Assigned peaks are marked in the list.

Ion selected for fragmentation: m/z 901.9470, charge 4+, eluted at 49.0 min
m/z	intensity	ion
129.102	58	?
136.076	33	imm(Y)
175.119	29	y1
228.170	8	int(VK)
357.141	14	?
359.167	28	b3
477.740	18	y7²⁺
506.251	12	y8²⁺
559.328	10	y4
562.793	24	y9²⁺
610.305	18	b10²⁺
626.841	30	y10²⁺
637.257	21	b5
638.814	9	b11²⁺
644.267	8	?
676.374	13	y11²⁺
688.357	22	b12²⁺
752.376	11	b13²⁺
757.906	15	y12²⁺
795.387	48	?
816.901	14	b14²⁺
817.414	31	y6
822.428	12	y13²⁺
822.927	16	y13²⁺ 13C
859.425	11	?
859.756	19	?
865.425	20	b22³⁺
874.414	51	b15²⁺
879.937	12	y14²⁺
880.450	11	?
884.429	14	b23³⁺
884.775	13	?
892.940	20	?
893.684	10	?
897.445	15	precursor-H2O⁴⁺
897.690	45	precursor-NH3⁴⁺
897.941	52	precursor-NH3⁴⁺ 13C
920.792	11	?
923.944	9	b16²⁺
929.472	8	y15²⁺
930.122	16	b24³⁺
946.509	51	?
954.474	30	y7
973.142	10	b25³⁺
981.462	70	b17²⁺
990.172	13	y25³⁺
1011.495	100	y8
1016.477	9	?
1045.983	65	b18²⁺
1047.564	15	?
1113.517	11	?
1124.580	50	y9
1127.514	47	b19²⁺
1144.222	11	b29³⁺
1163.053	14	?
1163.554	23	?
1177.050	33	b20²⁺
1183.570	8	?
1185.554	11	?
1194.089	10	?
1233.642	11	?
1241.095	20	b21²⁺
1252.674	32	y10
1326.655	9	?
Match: RSDYDREALLGVQEDVDEYVKLGHEEQQKR, almost certain, 99%
Chemical formula: C153H242N46O55; Matched intensity: 74%; From protein: Reticulocalbin-2 (RCN2, Q14257); Protein positions: 36-65; Organism: Homo sapiens; Neutral mass: 3603.759 Da; Order taken from the database: R1-D3, Y4-D5, R6-L10, Q27-K29

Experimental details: Taxonomy: Homo sapiens. A draft map of the human proteome built by deep proteomic profiling of 30 histologically normal human samples: 17 adult tissues, 7 fetal tissues and 6 purified primary blood cell types. Each sample was fractionated at protein level (SDS-PAGE gel) or peptide level (basic reversed-phase), and each fraction was analysed by high-resolution LC-MS/MS on two Orbitrap instruments. Conditions of this sample: clinical group: histologically normal; time: fetal; material: testis; extract: basic reversed-phase peptide fractionation; method: basic reversed-phase fractionation, LTQ Orbitrap Elite; fraction: 25. Proteins were cut into peptides with trypsin. The fragmentation method was HCD.